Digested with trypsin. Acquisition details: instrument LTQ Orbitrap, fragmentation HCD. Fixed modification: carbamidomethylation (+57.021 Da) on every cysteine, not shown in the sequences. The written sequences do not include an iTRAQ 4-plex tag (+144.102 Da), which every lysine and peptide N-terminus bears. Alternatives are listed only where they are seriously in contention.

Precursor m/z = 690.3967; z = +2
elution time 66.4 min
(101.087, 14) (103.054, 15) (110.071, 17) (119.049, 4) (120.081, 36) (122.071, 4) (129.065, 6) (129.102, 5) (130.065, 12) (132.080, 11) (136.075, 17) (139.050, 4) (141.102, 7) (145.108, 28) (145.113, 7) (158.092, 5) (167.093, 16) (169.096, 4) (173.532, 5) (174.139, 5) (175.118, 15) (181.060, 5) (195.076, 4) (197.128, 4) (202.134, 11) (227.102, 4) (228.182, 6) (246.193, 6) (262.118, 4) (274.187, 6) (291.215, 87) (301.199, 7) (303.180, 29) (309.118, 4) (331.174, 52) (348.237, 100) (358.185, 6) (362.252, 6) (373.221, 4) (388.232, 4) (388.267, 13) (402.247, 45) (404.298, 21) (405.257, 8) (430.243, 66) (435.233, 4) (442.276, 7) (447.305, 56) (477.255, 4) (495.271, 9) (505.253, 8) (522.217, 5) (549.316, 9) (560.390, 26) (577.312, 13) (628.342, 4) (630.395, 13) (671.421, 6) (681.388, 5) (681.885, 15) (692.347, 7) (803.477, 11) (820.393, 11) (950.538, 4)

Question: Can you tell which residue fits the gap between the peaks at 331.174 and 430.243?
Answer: With a residue mass of 99.068, valine (V) matches the gap of 99.069.

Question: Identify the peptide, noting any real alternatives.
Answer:
1. GEVFNELVGK (high, 99%)

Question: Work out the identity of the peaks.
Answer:
m/z 291.22: y1 +K
m/z 348.24: y2 +G
m/z 447.31: y3 +V
m/z 560.39: y4 +L
m/z 803.48: y6 +NE
m/z 950.54: y7 +F
m/z 202.13: b1 +G
m/z 331.17: b2 +E
m/z 430.24: b3 +V
m/z 577.31: b4 +F
m/z 820.39: b6 +NE
m/z 274.19: y1-NH3
m/z 671.42: y5-H2O
m/z 174.14: a1
m/z 303.18: a2
m/z 549.32: a4
m/z 681.39: p-H2O++
m/z 681.89: p-NH3++
m/z 262.12: internal FN
m/z 120.08: Imm-F
m/z 145.11: intact tag